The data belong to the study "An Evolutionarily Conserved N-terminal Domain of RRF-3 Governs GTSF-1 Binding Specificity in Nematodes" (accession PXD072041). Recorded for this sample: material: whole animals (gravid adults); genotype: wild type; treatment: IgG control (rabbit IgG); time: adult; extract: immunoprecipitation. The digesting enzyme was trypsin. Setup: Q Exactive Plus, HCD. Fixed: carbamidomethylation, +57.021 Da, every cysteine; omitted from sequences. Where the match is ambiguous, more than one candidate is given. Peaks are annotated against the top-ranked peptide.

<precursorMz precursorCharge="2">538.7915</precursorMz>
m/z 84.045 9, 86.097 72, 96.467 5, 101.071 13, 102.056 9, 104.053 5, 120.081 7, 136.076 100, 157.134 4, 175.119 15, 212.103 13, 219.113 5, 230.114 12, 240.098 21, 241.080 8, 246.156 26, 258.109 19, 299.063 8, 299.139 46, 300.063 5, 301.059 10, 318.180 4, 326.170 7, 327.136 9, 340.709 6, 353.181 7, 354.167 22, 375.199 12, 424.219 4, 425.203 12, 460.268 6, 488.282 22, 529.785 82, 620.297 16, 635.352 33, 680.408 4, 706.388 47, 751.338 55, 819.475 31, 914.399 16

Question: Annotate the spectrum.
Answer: 175.119 [y1]; 246.156 [y2]; 375.199 [y3]; 488.282 [y4]; 635.352 [y5]; 318.180 [y5++]; 706.388 [y6]; 819.475 [y7]; 258.109 [b2]; 240.098 [b2-H2O]; 241.080 [b2-NH3]; 353.181 [b3-H2O]; 354.167 [b3-NH3]; 424.219 [b4-H2O]; 425.203 [b4-NH3]; 101.071 [a1]; 230.114 [a2]; 529.785 [precursor-H2O++]; 219.113 [internal AF]; 84.045 [E-H2O immonium]; 86.097 [L/I immonium]; 102.056 [E immonium]; 120.081 [F immonium]

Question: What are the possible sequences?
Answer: QEIAFLEAR
Chance of being right: 99%
Not ruled out: nothing close

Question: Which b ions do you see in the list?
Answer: b2.

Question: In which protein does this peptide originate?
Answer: Del-9 (WBGene00095216, A0A2A6CTU1, Pristionchus pacificus), residues 900 to 908.